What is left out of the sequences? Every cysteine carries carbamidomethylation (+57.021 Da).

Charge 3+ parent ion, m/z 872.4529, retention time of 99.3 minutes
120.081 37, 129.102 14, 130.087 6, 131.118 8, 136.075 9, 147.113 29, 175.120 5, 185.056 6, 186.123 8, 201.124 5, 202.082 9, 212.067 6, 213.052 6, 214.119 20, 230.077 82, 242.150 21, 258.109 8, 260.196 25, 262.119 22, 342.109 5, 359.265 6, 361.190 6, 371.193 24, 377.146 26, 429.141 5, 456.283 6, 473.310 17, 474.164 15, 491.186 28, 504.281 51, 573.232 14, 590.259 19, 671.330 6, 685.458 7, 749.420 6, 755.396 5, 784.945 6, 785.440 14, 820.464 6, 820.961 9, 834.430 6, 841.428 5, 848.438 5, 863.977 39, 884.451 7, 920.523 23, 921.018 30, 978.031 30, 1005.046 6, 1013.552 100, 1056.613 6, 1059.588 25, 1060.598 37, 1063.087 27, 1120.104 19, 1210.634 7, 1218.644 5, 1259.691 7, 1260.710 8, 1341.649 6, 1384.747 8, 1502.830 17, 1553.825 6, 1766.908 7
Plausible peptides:
1. DNFNVADLSAALNAGDRADLVNVLK, probability 0.99
Modified residues: none
Elemental formula: C112H183N33O39
Matched intensity: 69%
Backbone bonds with an ion: 16 of 24
Protein: Uncharacterized protein (LOC101245031, A0A3Q7J2T2)
Precursor neutral mass: 2614.337 Da
Identified fragments:
y1	147.113
y2	260.196
y3	359.265
y4	473.310
y6	685.458
y13	1384.747
y14++	749.420
y15++	784.945
y16++	820.464
y17++	863.977
y18++	920.523
y19++	978.031
y20++	1013.552
y21++	1063.087
y22++	1120.104
b2	230.077
b3	377.146
b4	491.186
b5	590.259
y1-H2O	129.102
y1-NH3	130.087
y4-NH3	456.283
y20-NH3++	1005.046
b2-H2O	212.067
b2-NH3	213.052
b4-NH3	474.164
b5-NH3	573.232
a2	202.082
NV-CO internal	186.123
LS internal	201.124
NV internal	214.119
NF internal	262.119
FNV internal	361.190
imm. F	120.081
y16++ isotope	820.961
y18++ isotope	921.018

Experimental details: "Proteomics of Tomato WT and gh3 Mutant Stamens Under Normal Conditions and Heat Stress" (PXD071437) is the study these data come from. Species sampled: Solanum lycopersicum. The peptides come from proteins digested with trypsin. The instrument was Q Exactive.